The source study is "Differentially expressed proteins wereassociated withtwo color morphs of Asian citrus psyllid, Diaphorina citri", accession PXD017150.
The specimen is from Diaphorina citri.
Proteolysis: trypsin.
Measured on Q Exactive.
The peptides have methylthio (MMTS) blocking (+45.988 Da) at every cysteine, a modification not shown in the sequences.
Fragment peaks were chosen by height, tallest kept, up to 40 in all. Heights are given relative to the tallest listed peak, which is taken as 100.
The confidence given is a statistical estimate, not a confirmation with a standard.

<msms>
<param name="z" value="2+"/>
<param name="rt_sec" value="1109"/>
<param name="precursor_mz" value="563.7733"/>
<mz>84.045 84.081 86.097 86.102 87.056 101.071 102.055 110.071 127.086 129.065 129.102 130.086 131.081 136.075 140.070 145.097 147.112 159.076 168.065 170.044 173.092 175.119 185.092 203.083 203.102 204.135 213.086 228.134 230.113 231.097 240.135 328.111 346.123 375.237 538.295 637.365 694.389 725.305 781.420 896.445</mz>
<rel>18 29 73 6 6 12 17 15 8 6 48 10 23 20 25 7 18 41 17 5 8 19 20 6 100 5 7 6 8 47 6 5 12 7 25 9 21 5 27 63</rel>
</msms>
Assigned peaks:
175.12: y1+
375.24: y3+
538.30: y4+
637.37: y5+
694.39: y6+
781.42: y7+
896.45: y8+
231.10: b2+
346.12: b3+
213.09: b2-H2O+
328.11: b3-H2O+
203.10: a2+
84.05: Imm-E-H2O
102.06: Imm-E
136.08: Imm-Y
Proposed sequence: TEDSGVYTVR - very high
Elemental formula: C47H75N13O19
Monoisotopic mass: 1125.5302 Da
Error: +1.6 ppm
Explained intensity: 49%
Bonds covered: 7 of 9
Residues the ladder does not order: T1-E2, T8-V9